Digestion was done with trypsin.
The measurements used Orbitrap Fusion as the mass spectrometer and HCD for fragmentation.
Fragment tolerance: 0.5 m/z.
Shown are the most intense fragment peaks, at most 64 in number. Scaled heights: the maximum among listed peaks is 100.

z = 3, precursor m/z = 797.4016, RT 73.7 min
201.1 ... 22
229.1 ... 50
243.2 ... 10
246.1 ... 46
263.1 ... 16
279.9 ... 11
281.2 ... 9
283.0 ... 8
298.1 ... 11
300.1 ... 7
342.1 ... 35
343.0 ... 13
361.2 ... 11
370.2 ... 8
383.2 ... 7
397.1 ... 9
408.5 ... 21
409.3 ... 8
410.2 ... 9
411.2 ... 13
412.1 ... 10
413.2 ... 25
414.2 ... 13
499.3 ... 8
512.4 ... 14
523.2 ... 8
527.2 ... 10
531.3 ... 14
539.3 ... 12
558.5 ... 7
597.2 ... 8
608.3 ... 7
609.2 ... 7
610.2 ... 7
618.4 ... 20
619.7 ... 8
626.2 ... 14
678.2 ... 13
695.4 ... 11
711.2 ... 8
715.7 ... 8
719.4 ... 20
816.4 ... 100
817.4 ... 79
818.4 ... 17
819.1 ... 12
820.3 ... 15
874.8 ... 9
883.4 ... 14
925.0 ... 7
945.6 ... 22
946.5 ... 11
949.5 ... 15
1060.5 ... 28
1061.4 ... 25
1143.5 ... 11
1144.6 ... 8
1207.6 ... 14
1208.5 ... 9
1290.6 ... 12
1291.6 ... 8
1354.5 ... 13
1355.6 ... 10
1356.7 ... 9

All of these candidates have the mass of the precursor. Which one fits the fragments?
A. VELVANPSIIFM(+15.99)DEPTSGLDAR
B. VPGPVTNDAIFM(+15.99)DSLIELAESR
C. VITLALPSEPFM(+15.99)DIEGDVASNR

(A)
Ion matches (b and y): 17 for A, 2 for B and 2 for C.

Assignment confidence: 0.85
Also possible: VELVANPSILFM(+15.99)DEPTSGLDAR [0.15]
Identified fragments, taking the likeliest candidate:
ion	m/z
y2+	246.1
y3+	361.2
y5+	531.3
y6+	618.4
y7+	719.4
y8+	816.4
y9+	945.6
y10+	1060.5
y11+	1207.6
y12+	1354.5
y12++	678.2
y16++	883.4
b2+	229.1
b3+	342.1
b5+	512.4
b6+	626.2
b6-H2O+	608.3
b6-NH3+	609.2
a2+	201.1
a4+	413.2
a7+	695.4
y9+ iso1	946.5
y11+ iso1	1208.5
y12+ iso1	1355.6